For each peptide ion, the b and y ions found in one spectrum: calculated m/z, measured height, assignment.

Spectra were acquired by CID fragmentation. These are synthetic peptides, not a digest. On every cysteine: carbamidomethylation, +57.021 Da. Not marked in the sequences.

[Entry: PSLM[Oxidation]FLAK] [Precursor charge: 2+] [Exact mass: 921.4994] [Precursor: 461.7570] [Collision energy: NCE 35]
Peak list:
ion 147.113: 180 "y1", ion 185.092: 224 "b2", ion 218.150: 302 "y2", ion 298.176: 65 "b3", ion 313.173: 17 "y5 2+",
ion 331.234: 250 "y3", ion 369.715: 37 "y6 2+", ion 413.231: 27 "y7 2+", ion 445.212: 159 "b4", ion 478.302: 193 "y4",
ion 592.280: 149 "b5", ion 625.338: 330 "y5", ion 705.364: 223 "b6", ion 738.422: 898 "y6", ion 776.401: 342 "b7",
ion 825.454: 999 "y7"

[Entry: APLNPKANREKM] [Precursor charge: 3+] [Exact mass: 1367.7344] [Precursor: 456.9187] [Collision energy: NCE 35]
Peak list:
ion 150.058: 24 "y1", ion 169.097: 73 "b2", ion 278.153: 20 "y2", ion 282.152: 30 "y4 2+", ion 282.181: 30 "b3",
ion 311.190: 11 "b6 2+", ion 339.174: 6 "y5 2+", ion 346.708: 6 "b7 2+", ion 374.692: 39 "y6 2+", ion 396.224: 78 "b4",
ion 403.730: 16 "b8 2+", ion 407.196: 129 "y3", ion 481.780: 9 "b9 2+", ion 487.266: 562 "y8 2+", ion 493.277: 6 "b5",
ion 544.287: 601 "y9 2+", ion 546.301: 46 "b10 2+", ion 563.297: 15 "y4", ion 600.830: 999 "y10 2+", ion 610.349: 193 "b11 2+",
ion 621.372: 23 "b6", ion 649.356: 466 "y11 2+", ion 677.340: 18 "y5", ion 692.409: 3 "b7", ion 748.377: 44 "y6",
ion 806.452: 1 "b8", ion 876.472: 4 "y7", ion 973.525: 16 "y8"

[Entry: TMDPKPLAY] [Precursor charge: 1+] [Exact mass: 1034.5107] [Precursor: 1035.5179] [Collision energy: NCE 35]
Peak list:
ion 348.122: 2 "b3", ion 366.202: 4 "y3", ion 445.175: 11 "b4", ion 463.255: 253 "y4", ion 573.270: 25 "b5",
ion 591.350: 13 "y5", ion 670.323: 28 "b6", ion 688.403: 999 "y6", ion 783.407: 36 "b7", ion 803.430: 13 "y7",
ion 854.444: 115 "b8", ion 934.470: 1 "y8"

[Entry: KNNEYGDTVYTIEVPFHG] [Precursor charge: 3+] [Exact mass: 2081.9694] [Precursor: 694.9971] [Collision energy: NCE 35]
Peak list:
ion 213.098: 39 "y2", ion 229.113: 15 "y4 2+", ion 243.145: 30 "b2", ion 325.151: 42 "b5 2+", ion 343.169: 22 "y6 2+",
ion 357.188: 58 "b3", ion 360.167: 54 "y3", ion 411.175: 39 "b7 2+", ion 450.235: 92 "y8 2+", ion 457.219: 583 "y4",
ion 461.699: 37 "b8 2+", ion 486.231: 105 "b4", ion 511.233: 109 "b9 2+", ion 531.766: 153 "y9 2+", ion 556.288: 356 "y5",
ion 581.301: 162 "y10 2+", ion 592.765: 220 "b10 2+", ion 631.824: 180 "y11 2+", ion 643.288: 462 "b11 2+", ion 649.294: 349 "b5",
ion 685.330: 912 "y6", ion 689.338: 11 "y12 2+", ion 699.830: 29 "b12 2+", ion 706.315: 41 "b6", ion 764.352: 496 "b13 2+",
ion 798.414: 147 "y7", ion 799.380: 189 "y14 2+", ion 813.886: 999 "b14 2+", ion 821.342: 82 "b7", ion 862.412: 64 "b15 2+",
ion 899.462: 198 "y8", ion 920.923: 202 "y16 2+", ion 922.390: 140 "b8", ion 977.945: 182 "y17 2+", ion 1004.476: 28 "b17 2+",
ion 1021.458: 165 "b9", ion 1062.526: 107 "y9", ion 1161.594: 17 "y10", ion 1184.522: 63 "b10", ion 1262.642: 25 "y11",
ion 1285.570: 22 "b11", ion 1527.696: 3 "b13"

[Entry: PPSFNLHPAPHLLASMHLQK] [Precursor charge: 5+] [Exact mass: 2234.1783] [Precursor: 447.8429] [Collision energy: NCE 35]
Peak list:
ion 138.089: 2 "y2 2+", ion 147.113: 27 "y1", ion 194.631: 1 "y3 2+", ion 195.113: 14 "b2", ion 219.456: 8 "y5 3+",
ion 248.467: 4 "y6 3+", ion 263.161: 46 "y4 2+", ion 272.146: 13 "y7 3+", ion 275.171: 28 "y2", ion 282.145: 10 "b3",
ion 309.841: 7 "y8 3+", ion 328.681: 12 "y5 2+", ion 347.536: 128 "y9 3+", ion 372.197: 47 "y6 2+", ion 388.255: 145 "y3",
ion 393.222: 15 "y10 3+", ion 397.203: 326 "b7 2+", ion 399.205: 382 "b11 3+", ion 407.716: 295 "y7 2+", ion 425.573: 160 "y11 3+",
ion 436.900: 208 "b12 3+", ion 464.258: 300 "y8 2+", ion 474.594: 69 "b13 3+", ion 481.603: 999 "y13 3+", ion 498.273: 101 "b14 3+",
ion 520.800: 153 "y9 2+", ion 525.314: 79 "y4", ion 529.775: 86 "b10 2+", ion 543.256: 46 "b5", ion 564.984: 63 "y15 3+",
ion 570.964: 18 "b16 3+", ion 589.329: 35 "y10 2+", ion 598.304: 313 "b11 2+", ion 602.998: 39 "y16 3+", ion 616.651: 80 "b17 3+",
ion 637.856: 182 "y11 2+", ion 652.021: 27 "y17 3+", ion 654.846: 57 "b12 2+", ion 656.340: 247 "b6", ion 656.355: 247 "y5",
ion 673.374: 28 "y12 2+", ion 681.031: 83 "y18 3+", ion 697.031: 9 "b19 3+", ion 711.388: 6 "b13 2+", ion 713.382: 10 "y19 3+",
ion 721.900: 154 "y13 2+", ion 743.387: 107 "y6", ion 746.907: 7 "b14 2+", ion 790.423: 30 "b15 2+", ion 790.430: 30 "y14 2+",
ion 793.399: 41 "b7", ion 814.424: 152 "y7", ion 846.972: 14 "y15 2+", ion 855.943: 7 "b16 2+", ion 890.452: 1 "b8",
ion 903.993: 2 "y16 2+", ion 927.508: 49 "y8", ion 961.489: 45 "b9", ion 1040.592: 12 "y9", ion 1058.542: 2 "b10",
ion 1177.651: 1 "y10", ion 1274.704: 1 "y11"

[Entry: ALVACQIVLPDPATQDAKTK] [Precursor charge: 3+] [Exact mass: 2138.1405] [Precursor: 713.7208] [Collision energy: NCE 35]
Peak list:
ion 224.150: 1 "y4 2+", ion 248.160: 4 "y2", ion 284.197: 69 "b3", ion 355.234: 57 "b4", ion 376.255: 10 "y3",
ion 396.217: 7 "y7 2+", ion 447.293: 16 "y4", ion 480.261: 125 "y9 2+", ion 515.265: 47 "b5", ion 537.775: 16 "y10 2+",
ion 562.320: 9 "y5", ion 586.301: 468 "y11 2+", ion 642.843: 468 "y12 2+", ion 643.323: 468 "b6", ion 690.378: 55 "y6",
ion 692.378: 681 "y13 2+", ion 748.920: 281 "y14 2+", ion 756.407: 184 "b7", ion 791.426: 14 "y7", ion 812.949: 163 "y15 2+",
ion 855.476: 114 "b8", ion 862.463: 1 "y8", ion 892.964: 532 "y16 2+", ion 928.483: 999 "y17 2+", ion 946.501: 1 "b18 2+",
ion 959.516: 47 "y9", ion 968.560: 150 "b9", ion 978.017: 612 "y18 2+", ion 997.025: 15 "b19 2+", ion 1034.559: 4 "y19 2+",
ion 1065.613: 5 "b10", ion 1074.543: 6 "y10", ion 1171.595: 39 "y11", ion 1180.639: 12 "b11", ion 1284.679: 4 "y12",
ion 1449.777: 2 "b14"